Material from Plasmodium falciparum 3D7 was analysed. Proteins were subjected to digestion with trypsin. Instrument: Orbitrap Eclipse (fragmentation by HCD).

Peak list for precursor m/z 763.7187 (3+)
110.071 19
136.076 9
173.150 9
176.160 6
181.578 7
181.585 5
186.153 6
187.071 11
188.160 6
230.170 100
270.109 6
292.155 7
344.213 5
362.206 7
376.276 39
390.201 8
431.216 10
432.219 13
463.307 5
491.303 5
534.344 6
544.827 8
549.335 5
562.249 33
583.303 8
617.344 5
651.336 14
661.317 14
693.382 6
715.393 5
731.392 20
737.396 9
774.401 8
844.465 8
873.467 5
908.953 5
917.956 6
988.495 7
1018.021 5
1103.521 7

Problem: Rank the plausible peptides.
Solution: (tmt)-C(cam)GDVIVDDK(tmt)NGS(ph)DK(tmt)
Probability correct: 99%

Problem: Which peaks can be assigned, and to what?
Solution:
- tag ion, 230.17
- a1, 362.21
- y1, 376.28
- b1, 390.20
- y2, 491.30
- y6-H3PO4 2+, 544.83
- b3, 562.25
- y4-H3PO4, 617.34
- b4, 661.32
- y5-H3PO4, 731.39
- b5, 774.40
- b6, 873.47
- b7, 988.50
- b8, 1103.52

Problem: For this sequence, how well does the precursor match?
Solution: Since the calculated m/z is 763.7182, the error works out to +0.6 ppm.

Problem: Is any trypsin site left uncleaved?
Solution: 1 left uncut: after K9.